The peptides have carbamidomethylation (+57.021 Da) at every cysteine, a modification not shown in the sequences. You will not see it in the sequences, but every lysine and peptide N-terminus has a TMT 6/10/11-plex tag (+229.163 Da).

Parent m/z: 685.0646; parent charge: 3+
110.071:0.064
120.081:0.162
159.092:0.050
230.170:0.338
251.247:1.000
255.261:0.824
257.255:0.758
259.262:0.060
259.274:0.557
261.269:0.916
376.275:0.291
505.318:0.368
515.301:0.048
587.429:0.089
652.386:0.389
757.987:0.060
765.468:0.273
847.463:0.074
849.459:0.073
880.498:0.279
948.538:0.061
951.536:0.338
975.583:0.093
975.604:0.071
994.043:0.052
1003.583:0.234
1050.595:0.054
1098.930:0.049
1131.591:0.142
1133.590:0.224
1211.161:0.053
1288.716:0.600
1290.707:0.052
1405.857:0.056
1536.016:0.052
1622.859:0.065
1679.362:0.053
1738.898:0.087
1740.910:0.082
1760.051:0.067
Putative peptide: KAESEVADLFEK (99%)
Modified residues: only the fixed ones; Theoretical neutral mass: 2052.1712 Da; Cleavages seen: 8 of 11; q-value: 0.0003; Protein: Coiled-coil domain-containing protein 170 (MGAL_10B083858, A0A8B6BSQ3); Location: 501-512; Species: Mytilus galloprovincialis; Order not fixed by the main ion series: A2-E5
Peaks accounted for: 120.081 (immonium F); 230.170 (cleaved tag); 376.275 (y1+); 505.318 (y2+); 587.429 (b1+); 652.386 (y3+); 765.468 (y4+); 880.498 (y5+); 951.536 (y6+); 975.583 (a5+); 1003.583 (b5+); 1050.595 (y7+); 1288.716 (b8+)

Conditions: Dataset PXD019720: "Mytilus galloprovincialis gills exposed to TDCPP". The analysed material came from Mytilus galloprovincialis. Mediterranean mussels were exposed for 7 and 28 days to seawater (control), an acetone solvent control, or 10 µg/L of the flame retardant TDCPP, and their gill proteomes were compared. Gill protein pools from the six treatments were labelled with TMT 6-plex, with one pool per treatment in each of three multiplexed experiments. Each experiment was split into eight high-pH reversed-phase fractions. Sample conditions: run type: fraction series; material: gills; mixed conditions: control, solvent control (acetone) and TDCPP 10 µg/L at 7 and 28 days; extract: high pH reversed-phase peptide fraction; fraction: fraction 4. Digestion protease: trypsin. Instrument for these spectra: LTQ Orbitrap Elite.